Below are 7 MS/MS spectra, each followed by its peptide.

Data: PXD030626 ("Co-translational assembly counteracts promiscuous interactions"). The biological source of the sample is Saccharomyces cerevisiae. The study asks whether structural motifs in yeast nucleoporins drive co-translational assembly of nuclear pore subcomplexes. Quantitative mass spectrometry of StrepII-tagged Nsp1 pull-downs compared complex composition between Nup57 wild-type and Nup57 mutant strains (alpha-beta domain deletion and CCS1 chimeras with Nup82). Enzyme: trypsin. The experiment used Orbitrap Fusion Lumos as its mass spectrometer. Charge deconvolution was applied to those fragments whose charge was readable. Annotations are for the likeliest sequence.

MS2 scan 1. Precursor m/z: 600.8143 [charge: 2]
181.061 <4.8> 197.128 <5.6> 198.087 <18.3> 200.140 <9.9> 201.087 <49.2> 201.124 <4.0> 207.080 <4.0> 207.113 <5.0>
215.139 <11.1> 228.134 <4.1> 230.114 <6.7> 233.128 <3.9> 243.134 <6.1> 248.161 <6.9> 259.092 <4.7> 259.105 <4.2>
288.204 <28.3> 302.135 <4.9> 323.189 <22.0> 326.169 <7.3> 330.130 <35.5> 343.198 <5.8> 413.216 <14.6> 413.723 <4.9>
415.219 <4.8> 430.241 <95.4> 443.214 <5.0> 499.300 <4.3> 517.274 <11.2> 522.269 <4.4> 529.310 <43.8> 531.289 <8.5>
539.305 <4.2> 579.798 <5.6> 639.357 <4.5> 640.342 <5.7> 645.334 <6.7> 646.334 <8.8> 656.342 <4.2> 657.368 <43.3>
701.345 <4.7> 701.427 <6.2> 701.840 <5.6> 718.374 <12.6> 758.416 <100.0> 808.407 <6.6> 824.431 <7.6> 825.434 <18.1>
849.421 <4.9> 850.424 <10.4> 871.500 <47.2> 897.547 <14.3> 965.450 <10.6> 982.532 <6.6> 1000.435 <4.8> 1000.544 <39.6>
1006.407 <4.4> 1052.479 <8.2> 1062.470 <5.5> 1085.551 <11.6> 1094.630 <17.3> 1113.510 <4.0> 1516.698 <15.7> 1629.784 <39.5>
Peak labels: y4 = 430.241, y5 = 529.310, y6 = 657.368, y7 = 758.416, y8 = 871.500, y9 = 1000.544, b2 = 201.087, b3 = 330.130, b4 = 443.214, y4-17 = 413.216, y6-18 = 639.357, y6-17 = 640.342, y9-18 = 982.532, b8-18 = 850.424, a3 = 302.135, a4 = 415.219, internal VP = 197.128, internal QV-28 = 200.140, internal LT = 215.139, internal QV = 228.134, internal TQ = 230.114, internal EL = 243.134, internal EE = 259.092, internal LTQ = 343.198
Peptide call: AEELTQVPSAR
Confidence in the match: 0.99
Other possibilities: none in contention
Mods: none
Mass error: -0.5 ppm
Share of listed intensity explained: 60%
Protein match: Ubiquitin carboxyl-terminal hydrolase 6 (UBP6, P43593)
Residues: 34-44
Precursor neutral mass: 1199.614 Da
Residues the ladder does not order: A1-E2, P8-R11

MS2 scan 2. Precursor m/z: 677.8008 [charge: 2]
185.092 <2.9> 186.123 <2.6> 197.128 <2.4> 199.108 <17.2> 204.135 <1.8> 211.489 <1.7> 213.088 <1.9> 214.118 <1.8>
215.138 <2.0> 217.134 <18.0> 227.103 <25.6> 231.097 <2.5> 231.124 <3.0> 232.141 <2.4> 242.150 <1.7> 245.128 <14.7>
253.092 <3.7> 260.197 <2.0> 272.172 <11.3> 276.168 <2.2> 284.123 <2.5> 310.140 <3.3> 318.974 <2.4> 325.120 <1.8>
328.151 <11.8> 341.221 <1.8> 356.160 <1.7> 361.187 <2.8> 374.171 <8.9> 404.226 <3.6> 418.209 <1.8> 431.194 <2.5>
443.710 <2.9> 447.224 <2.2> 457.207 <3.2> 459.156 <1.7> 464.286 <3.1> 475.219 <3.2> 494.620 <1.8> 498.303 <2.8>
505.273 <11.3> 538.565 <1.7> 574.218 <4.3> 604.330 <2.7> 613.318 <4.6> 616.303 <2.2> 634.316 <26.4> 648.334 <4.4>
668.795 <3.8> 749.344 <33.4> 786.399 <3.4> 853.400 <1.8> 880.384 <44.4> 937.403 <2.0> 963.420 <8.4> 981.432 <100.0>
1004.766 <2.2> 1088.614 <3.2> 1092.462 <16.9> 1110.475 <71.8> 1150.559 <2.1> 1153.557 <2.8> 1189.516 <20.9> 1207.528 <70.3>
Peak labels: y2 = 276.168, y3 = 404.226, y4 = 505.273, y5 = 634.316, y6 = 749.344, y7 = 880.384, y8 = 981.432, y9 = 1110.475, y10 = 1207.528, b2 = 245.128, b3 = 374.171, b4 = 475.219, y5-18 = 616.303, y8-18 = 963.420, y9-18 = 1092.462, y10-18 = 1189.516, b3-18 = 356.160, b4-18 = 457.207, a2 = 217.134, a4 = 447.224, p-18(2+) = 668.795, internal PE-28 = 199.108, internal ET-18 = 213.088, internal PE = 227.103, internal ET = 231.097, internal PET-18 = 310.140, internal PET = 328.151, internal PETMD = 574.218
Peptide call: FPETMDETQTR
Confidence in the match: 0.99
Other possibilities: none in contention
Mods: none
Mass error: -0.0 ppm
Share of listed intensity explained: 85%
Protein match: DNA-directed RNA polymerase II subunit RPB1 (RPO21, P04050)
Residues: 37-47
Precursor neutral mass: 1353.587 Da
Residues the ladder does not order: T10-R11

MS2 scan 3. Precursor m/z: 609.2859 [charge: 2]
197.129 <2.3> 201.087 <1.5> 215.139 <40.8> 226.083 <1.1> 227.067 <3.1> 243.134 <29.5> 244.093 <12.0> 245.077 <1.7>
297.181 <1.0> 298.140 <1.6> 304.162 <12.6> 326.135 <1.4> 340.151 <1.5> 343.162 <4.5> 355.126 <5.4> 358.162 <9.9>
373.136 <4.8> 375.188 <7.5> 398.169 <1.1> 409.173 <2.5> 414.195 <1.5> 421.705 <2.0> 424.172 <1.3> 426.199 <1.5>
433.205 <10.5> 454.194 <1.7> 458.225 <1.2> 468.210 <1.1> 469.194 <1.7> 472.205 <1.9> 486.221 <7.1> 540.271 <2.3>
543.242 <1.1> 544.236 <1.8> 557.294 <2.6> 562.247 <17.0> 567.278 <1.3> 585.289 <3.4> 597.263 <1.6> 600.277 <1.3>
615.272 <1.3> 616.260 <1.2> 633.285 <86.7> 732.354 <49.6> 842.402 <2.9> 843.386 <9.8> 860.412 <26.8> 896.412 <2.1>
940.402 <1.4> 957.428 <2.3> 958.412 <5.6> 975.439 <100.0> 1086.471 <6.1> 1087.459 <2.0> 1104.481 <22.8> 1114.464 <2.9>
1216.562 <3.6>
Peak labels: y2 = 304.162, y3 = 433.205, y4 = 562.247, y5 = 633.285, y6 = 732.354, y7 = 860.412, y8 = 975.439, y9 = 1104.481, b2 = 243.134, b3 = 358.162, b4 = 486.221, b5 = 585.289, y4-18 = 544.236, y5-18 = 615.272, y5-17 = 616.260, y7-18 = 842.402, y7-17 = 843.386, y7-18(2+) = 421.705, y8-18 = 957.428, y8-17 = 958.412, y9-18 = 1086.471, y9-17 = 1087.459, b3-18 = 340.151, b4-18 = 468.210, b4-17 = 469.194, b5-18 = 567.278, a2 = 215.139, a4 = 458.225, a5 = 557.294, p-18(2+) = 600.277, internal AE = 201.087, internal ED-18 = 227.067, internal DQ = 244.093, internal ED = 245.077, internal DQV = 343.162, internal EDQ-18 = 355.126, internal EDQ = 373.136, internal EDQV = 472.205
Peptide call: LEDQVAEEER
Confidence in the match: 0.99
Other possibilities: none in contention
Mods: none
Mass error: +0.1 ppm
Share of listed intensity explained: 93%
Protein match: Heat shock protein 104 (HSP104, P31539)
Residues: 520-529
Precursor neutral mass: 1216.557 Da
Residues the ladder does not order: E9-R10

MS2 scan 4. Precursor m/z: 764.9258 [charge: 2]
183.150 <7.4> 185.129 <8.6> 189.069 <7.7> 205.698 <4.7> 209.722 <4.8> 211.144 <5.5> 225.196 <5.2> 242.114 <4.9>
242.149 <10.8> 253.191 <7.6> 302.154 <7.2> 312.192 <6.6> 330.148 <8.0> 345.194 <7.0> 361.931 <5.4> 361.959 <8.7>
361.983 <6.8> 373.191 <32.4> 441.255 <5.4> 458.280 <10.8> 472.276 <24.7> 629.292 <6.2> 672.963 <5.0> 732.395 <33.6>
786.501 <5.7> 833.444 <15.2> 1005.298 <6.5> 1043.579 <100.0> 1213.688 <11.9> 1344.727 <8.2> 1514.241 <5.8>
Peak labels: y4 = 472.276, y6 = 732.395, y7 = 833.444, y9 = 1043.579, y11 = 1213.688, y12 = 1344.727, b2 = 185.129, b4 = 373.191, a4 = 345.194, internal LP-28 = 183.150, internal MG = 189.069, internal LP = 211.144, internal IMG = 302.154, internal PLT = 312.192
Peptide call: AIMGLPLTPYPVEK
Confidence in the match: 0.99
Other possibilities: none in contention
Mods: none
Mass error: -0.0 ppm
Share of listed intensity explained: 71%
Protein match: Multifunctional protein URA2 (URA2, P07259)
Residues: 1288-1301
Precursor neutral mass: 1527.837 Da
Residues the ladder does not order: A1-I2, P6-L7, P9-Y10, P11-K14

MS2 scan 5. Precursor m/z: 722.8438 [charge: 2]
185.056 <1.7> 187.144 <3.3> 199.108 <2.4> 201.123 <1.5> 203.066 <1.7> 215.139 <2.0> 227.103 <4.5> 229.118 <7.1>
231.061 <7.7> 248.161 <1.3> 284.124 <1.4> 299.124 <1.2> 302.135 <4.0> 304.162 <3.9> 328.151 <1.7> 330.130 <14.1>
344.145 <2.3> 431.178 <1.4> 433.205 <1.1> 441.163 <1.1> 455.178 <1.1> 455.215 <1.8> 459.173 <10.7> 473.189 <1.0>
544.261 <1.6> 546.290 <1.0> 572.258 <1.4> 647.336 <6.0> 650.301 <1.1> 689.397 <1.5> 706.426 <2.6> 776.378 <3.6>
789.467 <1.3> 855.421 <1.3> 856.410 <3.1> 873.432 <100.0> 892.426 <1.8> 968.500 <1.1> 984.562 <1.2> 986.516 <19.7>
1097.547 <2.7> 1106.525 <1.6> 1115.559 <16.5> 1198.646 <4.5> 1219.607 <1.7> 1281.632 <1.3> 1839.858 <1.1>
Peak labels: y2 = 304.162, y3 = 433.205, y4 = 546.290, y5 = 647.336, y6 = 776.378, y7 = 873.432, y8 = 986.516, y9 = 1115.559, b2 = 231.061, b3 = 330.130, b4 = 459.173, b5 = 572.258, y7-18 = 855.421, y7-17 = 856.410, y8-18 = 968.500, y9-18 = 1097.547, b4-18 = 441.163, a2 = 203.066, a3 = 302.135, a4 = 431.178, a5 = 544.261, internal TL-28 = 187.144, internal PE-28 = 199.108, internal VE-28 = 201.123, internal TL = 215.139, internal PE = 227.103, internal VE = 229.118, internal PET = 328.151, internal DVE = 344.145
Peptide call: DDVELPETLEER
Confidence in the match: 0.99
Other possibilities: none in contention
Mods: none
Mass error: +0.1 ppm
Share of listed intensity explained: 89%
Protein match: EH domain-containing and endocytosis protein 1 (EDE1, P34216)
Residues: 1023-1034
Precursor neutral mass: 1443.673 Da
Residues the ladder does not order: E11-R12

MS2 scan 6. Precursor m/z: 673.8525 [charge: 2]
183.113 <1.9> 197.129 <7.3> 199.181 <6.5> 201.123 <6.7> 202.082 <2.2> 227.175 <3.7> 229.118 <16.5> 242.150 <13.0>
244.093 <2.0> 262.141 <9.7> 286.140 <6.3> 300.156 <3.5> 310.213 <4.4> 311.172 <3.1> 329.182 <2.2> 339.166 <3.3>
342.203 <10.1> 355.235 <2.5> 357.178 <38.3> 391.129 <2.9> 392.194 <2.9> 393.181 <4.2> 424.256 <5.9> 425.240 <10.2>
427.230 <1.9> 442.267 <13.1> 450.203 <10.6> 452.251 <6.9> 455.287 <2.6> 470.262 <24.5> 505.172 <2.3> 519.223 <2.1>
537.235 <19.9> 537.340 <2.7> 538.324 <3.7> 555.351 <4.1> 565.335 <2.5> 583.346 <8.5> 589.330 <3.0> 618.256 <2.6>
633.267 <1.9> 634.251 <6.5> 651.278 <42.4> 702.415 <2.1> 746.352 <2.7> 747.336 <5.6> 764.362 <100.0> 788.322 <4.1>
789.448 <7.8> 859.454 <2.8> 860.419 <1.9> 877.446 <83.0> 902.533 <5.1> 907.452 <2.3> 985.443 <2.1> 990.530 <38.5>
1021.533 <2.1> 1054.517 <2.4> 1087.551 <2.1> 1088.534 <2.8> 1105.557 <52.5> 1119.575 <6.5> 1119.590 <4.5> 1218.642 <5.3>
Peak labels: y2 = 262.141, y3 = 393.181, y4 = 450.203, y5 = 537.235, y6 = 651.278, y7 = 764.362, y8 = 877.446, y9 = 990.530, y10 = 1105.557, y11 = 1218.642, b3 = 242.150, b4 = 357.178, b5 = 470.262, b6 = 583.346, y5-18 = 519.223, y6-18 = 633.267, y6-17 = 634.251, y7-18 = 746.352, y7-17 = 747.336, y8-17 = 860.419, y10-18 = 1087.551, y10-17 = 1088.534, b4-18 = 339.166, b5-18 = 452.251, b6-18 = 565.335, a4 = 329.182, a5 = 442.267, a6 = 555.351, internal LI-28 = 199.181, internal LD-28 = 201.123, internal NS = 202.082, internal LI = 227.175, internal LD = 229.118, internal ALD = 300.156, internal LDL = 342.203, internal SGMD = 391.129, internal LDLI = 455.287
Peptide call: GALDLILNSGMDK
Confidence in the match: 0.99
Other possibilities: none in contention
Mods: none
Mass error: -0.5 ppm
Share of listed intensity explained: 84%
Protein match: Coatomer subunit zeta (RET3, P53600)
Residues: 105-117
Precursor neutral mass: 1345.690 Da
Residues the ladder does not order: G1-A2, D12-K13

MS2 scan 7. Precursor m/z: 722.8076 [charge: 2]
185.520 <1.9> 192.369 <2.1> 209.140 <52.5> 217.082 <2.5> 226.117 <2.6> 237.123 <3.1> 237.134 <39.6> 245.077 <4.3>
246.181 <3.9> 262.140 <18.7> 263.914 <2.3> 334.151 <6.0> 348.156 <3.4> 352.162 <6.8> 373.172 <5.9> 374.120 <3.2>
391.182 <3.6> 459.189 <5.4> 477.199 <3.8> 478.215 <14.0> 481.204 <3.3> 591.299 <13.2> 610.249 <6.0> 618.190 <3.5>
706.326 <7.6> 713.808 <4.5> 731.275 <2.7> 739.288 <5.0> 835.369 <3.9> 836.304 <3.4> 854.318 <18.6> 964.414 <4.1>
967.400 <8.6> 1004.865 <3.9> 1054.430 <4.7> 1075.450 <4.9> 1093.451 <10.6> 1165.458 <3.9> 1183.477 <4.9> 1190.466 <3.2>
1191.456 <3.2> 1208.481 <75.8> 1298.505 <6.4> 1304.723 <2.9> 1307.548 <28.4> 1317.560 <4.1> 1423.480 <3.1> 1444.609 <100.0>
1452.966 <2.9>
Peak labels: y2 = 262.140, y3 = 391.182, y4 = 478.215, y5 = 591.299, y6 = 706.326, y7 = 835.369, y8 = 964.414, y9 = 1093.451, y10 = 1208.481, y11 = 1307.548, b2 = 237.134, b3 = 352.162, b4 = 481.204, b5 = 610.249, b6 = 739.288, b7 = 854.318, b8 = 967.400, b9 = 1054.430, b10 = 1183.477, b11 = 1298.505, y3-18 = 373.172, y9-18 = 1075.450, y10-18 = 1190.466, y10-17 = 1191.456, b3-18 = 334.151, b7-18 = 836.304, b10-18 = 1165.458, a2 = 209.140, p-18(2+) = 713.808, p = 1444.609, internal SE = 217.082, internal DE = 245.077, internal DEE = 374.120
Peptide call: HVDEEEDLSEDK
Confidence in the match: 0.99
Other possibilities: none in contention
Mods: none
Mass error: +0.3 ppm
Share of listed intensity explained: 90%
Protein match: Chromatin structure-remodeling complex subunit RSC7 (NPL6, P32832)
Residues: 78-89
Precursor neutral mass: 1443.601 Da
Residues the ladder does not order: none